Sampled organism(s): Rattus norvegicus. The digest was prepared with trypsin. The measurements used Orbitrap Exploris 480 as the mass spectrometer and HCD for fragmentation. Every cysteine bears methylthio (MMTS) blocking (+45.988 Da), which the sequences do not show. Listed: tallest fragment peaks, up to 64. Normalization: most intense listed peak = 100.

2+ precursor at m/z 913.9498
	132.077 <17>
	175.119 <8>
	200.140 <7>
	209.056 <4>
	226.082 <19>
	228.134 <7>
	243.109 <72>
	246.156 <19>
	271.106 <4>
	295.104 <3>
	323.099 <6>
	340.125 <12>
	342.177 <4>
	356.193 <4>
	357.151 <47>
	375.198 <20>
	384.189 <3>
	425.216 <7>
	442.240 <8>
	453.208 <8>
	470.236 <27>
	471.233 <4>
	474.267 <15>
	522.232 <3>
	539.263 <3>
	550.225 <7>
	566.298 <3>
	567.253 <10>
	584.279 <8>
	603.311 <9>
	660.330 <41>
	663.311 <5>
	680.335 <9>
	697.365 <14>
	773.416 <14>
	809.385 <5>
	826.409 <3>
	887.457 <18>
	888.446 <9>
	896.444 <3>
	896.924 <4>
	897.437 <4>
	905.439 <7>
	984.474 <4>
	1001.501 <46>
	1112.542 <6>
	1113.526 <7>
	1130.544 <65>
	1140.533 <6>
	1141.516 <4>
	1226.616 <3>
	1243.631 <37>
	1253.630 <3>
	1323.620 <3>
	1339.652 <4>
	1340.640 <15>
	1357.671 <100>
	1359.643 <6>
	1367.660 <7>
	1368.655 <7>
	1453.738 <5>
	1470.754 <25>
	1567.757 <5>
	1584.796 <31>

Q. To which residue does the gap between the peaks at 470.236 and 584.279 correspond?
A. Peak-to-peak difference 114.043; matches asparagine (N), residue mass 114.043.

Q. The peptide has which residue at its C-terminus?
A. It is arginine (R).

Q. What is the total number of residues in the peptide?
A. Residues: 16.

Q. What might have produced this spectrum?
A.
1. NQNINLENNLGEVEAR [99%]

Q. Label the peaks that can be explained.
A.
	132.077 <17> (unknown)
	175.119 <8> (y1)
	200.140 <7> (int. NI-CO)
	209.056 <4> (unknown)
	226.082 <19> (b2-NH3)
	228.134 <7> (int. NI)
	243.109 <72> (b2)
	246.156 <19> (y2)
	271.106 <4> (unknown)
	295.104 <3> (unknown)
	323.099 <6> (unknown)
	340.125 <12> (b3-NH3)
	342.177 <4> (int. NIN)
	356.193 <4> (int. QNI)
	357.151 <47> (b3)
	375.198 <20> (y3)
	384.189 <3> (unknown)
	425.216 <7> (unknown)
	442.240 <8> (a4)
	453.208 <8> (b4-NH3)
	470.236 <27> (b4)
	471.233 <4> (unknown)
	474.267 <15> (y4)
	522.232 <3> (unknown)
	539.263 <3> (unknown)
	550.225 <7> (unknown)
	566.298 <3> (unknown)
	567.253 <10> (b5-NH3)
	584.279 <8> (b5)
	603.311 <9> (y5)
	660.330 <41> (y6)
	663.311 <5> (unknown)
	680.335 <9> (b6-NH3)
	697.365 <14> (b6)
	773.416 <14> (y7)
	809.385 <5> (b7-NH3)
	826.409 <3> (b7)
	887.457 <18> (y8)
	888.446 <9> (unknown)
	896.444 <3> (unknown)
	896.924 <4> (unknown)
	897.437 <4> (unknown)
	905.439 <7> (p-NH3²⁺)
	984.474 <4> (y9-NH3)
	1001.501 <46> (y9)
	1112.542 <6> (y10-H2O)
	1113.526 <7> (y10-NH3)
	1130.544 <65> (y10)
	1140.533 <6> (unknown)
	1141.516 <4> (unknown)
	1226.616 <3> (unknown)
	1243.631 <37> (y11)
	1253.630 <3> (unknown)
	1323.620 <3> (unknown)
	1339.652 <4> (y12-H2O)
	1340.640 <15> (y12-NH3)
	1357.671 <100> (y12)
	1359.643 <6> (unknown)
	1367.660 <7> (unknown)
	1368.655 <7> (unknown)
	1453.738 <5> (y13-NH3)
	1470.754 <25> (y13)
	1567.757 <5> (y14-NH3)
	1584.796 <31> (y14)